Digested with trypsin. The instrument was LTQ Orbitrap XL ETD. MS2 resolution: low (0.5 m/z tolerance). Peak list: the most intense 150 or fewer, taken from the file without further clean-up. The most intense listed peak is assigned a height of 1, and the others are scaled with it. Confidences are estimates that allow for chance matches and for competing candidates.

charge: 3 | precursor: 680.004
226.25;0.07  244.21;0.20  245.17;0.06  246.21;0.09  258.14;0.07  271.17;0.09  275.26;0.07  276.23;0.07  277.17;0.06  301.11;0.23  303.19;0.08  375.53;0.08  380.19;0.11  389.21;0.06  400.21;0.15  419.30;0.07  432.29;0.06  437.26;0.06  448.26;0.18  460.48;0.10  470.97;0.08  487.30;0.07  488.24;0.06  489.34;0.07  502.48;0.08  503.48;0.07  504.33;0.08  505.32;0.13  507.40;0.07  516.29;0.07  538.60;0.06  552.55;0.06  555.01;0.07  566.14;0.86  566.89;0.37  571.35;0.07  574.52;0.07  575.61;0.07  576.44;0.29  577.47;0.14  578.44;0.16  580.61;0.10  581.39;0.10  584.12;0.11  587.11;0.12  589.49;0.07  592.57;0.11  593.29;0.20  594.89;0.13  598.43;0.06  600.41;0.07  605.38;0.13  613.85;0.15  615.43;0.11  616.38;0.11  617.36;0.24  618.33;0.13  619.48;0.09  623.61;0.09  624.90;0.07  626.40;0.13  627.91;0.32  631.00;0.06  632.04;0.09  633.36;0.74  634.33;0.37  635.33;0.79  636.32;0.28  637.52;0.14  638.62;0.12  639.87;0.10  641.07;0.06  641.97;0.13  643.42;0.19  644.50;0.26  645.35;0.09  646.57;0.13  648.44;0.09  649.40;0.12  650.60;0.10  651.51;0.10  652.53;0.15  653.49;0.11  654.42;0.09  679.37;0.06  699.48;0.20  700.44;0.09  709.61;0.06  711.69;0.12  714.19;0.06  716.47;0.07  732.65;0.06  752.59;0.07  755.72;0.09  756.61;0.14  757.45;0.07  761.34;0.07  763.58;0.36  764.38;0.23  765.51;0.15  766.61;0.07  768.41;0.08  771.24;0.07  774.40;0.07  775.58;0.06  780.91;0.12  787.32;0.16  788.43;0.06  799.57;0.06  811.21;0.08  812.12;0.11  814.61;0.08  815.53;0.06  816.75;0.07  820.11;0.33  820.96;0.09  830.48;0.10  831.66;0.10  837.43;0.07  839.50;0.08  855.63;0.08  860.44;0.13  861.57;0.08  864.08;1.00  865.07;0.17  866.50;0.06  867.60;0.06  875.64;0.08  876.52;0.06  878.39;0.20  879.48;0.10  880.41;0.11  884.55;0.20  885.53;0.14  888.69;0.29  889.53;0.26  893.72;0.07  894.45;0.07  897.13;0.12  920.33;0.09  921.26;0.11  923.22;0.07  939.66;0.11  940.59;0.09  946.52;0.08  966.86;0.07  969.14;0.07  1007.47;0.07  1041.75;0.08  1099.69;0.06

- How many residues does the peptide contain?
  It has 17 residues.

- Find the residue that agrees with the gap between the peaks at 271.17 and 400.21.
  Taking the difference yields 129.04, in agreement with glutamate (E), residue mass 129.04.

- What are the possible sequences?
  [+27.9949]-EIELKDKFENMGAQMVK, 0.85

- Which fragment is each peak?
  246.21,y2+
505.32,y4+
576.44,y5+
633.36,y6+
878.39,y8+
1007.47,y9+
504.33,y9++
641.97,y11++
699.48,y12++
763.58,y13++
820.11,y14++
627.91,y16+++
271.17,b2+
400.21,b3+
831.66,b14++
897.13,b15++
946.52,b16++
866.50,b7-H2O+
884.55,b7+ or y15++
577.47,y5+ isotope
634.33,y6+ isotope
879.48,y8+ isotope

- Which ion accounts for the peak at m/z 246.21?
  Assignment for m/z 246.21: y2+, i.e. the last 2 residues (VK), charge 1+.